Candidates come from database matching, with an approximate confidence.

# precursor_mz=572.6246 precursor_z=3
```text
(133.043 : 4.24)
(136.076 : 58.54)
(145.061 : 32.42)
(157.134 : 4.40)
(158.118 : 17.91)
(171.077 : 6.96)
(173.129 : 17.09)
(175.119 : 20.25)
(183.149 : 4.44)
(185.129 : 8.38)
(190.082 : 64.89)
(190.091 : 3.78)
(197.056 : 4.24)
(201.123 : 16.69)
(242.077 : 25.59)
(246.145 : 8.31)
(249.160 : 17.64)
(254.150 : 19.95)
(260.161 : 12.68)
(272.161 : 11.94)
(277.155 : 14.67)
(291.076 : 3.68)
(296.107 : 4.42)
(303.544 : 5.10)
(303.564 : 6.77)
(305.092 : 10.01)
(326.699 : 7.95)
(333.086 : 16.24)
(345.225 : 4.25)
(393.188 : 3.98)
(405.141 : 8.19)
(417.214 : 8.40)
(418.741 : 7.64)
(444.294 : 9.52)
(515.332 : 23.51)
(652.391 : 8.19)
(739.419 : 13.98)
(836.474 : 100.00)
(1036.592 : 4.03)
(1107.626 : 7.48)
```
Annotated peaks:
y1 +R	175.119
y3 +VA	345.225
y4 +V	444.294
y5 +A	515.332
y6 +H	652.391
y6++	326.699
y7 +S	739.419
y8 +P	836.474
y8++	418.741
y10 +SI	1036.592
y11 +A	1107.626
b2 +[Carbamidomethyl]-DC[Carbamidomethyl]	333.086
a1	145.061
a2	305.092
internal LA-CO	157.134
internal SI-CO	173.129
internal LA	185.129
internal SI	201.123
internal YL-CO	249.160
internal LAS-H2O	254.150
internal LAS	272.161
internal YL	277.155
internal PSHA	393.188
imm. C(cam)	133.043
imm. Y	136.076
Interpretation: [Carbamidomethyl]-DC[Carbamidomethyl]YLASIPSHAVVAR [favoured, 75%]; alternatively D[Carbamidomethyl]C[Carbamidomethyl]YLASIPSHAVVAR [outside chance, 15%]
Too few site-determining ions to place the modification firmly.

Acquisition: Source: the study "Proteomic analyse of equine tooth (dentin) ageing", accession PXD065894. The biological source of the sample is Equus caballus. Sample conditions: material: dentin. Digest: trypsin. Spectra were acquired on Q Exactive HF.